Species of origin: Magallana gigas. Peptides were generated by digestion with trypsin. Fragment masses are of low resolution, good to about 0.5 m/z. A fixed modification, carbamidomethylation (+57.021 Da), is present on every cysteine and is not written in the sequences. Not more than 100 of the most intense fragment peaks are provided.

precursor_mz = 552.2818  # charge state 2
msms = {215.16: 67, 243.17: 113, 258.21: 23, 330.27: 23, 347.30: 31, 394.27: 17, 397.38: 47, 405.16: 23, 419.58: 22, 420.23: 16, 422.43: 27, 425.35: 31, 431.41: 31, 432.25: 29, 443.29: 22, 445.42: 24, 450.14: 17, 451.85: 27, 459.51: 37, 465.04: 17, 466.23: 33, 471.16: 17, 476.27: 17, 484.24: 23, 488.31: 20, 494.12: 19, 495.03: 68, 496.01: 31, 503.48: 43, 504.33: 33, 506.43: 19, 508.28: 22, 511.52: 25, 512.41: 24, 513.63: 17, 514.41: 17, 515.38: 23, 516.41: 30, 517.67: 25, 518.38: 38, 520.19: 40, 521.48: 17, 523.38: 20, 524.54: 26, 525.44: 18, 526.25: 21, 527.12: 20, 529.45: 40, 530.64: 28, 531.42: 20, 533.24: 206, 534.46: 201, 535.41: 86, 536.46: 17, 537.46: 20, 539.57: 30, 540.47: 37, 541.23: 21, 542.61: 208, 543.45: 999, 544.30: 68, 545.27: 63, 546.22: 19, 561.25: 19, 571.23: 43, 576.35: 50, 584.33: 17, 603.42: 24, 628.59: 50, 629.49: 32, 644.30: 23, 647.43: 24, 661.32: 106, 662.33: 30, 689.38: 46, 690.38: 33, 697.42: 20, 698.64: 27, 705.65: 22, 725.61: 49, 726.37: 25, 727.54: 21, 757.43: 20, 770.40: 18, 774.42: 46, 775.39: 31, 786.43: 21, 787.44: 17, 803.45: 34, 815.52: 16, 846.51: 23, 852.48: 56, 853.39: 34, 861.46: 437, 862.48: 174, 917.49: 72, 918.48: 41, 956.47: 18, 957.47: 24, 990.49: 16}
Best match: LESLQGEAEK - almost certain
Elemental formula: C46H78N12O19
Intensity explained: 46%
Cleavages seen: 7 of 9
Explained peaks:
m/z 347.30: y_3
m/z 476.27: y_4
m/z 533.24: y_5
m/z 661.32: y_6
m/z 774.42: y_7
m/z 861.46: y_8
m/z 243.17: b_2
m/z 443.29: b_4
m/z 571.23: b_5
m/z 957.47: b_9
m/z 644.30: y_6-NH3
m/z 425.35: b_4-H2O
m/z 215.16: a_2
m/z 543.45: parent-H2O++
m/z 662.33: y_6 M+1
m/z 862.48: y_8 M+1